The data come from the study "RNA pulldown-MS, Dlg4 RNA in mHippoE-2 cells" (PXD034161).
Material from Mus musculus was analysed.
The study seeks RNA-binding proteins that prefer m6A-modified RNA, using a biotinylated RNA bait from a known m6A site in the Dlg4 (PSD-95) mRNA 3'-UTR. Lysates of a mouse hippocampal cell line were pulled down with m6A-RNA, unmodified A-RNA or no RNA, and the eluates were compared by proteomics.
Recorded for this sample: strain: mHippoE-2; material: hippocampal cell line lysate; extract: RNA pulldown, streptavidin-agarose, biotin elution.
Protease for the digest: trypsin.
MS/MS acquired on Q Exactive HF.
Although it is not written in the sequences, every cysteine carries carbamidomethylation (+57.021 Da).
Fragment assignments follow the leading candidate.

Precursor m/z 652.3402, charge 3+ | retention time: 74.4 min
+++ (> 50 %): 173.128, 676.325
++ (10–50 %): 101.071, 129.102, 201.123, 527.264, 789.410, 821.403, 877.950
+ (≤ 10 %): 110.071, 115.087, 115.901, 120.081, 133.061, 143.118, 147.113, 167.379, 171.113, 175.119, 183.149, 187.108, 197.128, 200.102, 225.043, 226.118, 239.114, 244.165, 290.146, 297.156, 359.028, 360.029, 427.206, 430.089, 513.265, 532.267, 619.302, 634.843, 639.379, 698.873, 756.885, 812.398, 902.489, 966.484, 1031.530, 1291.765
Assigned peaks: 110.07 is H immonium, 143.12 is internal LG-CO, 171.11 is internal LG, 173.13 is a2+, 175.12 is y1+, 201.12 is b2+, 239.11 is internal TH, 290.15 is y2+, 527.26 is b9++, 532.27 is y4+, 619.30 is y5+, 676.33 is y6+, 756.89 is y13++, 789.41 is y7+, 812.40 is y14-H2O++, 821.40 is y14++, 877.95 is y15++, 902.49 is y8+, 1031.53 is y9+
Possible peptides:
1) SLLEDKTHEILGSLEDR: 0.99
Molecular formula: C83H139N23O31; Matched intensity: 71%; Bond coverage: 11 of 16; Protein: Nestin (Nes, Q6P5H2); Position in protein: 907-923; Neutral mass: 1953.999 Da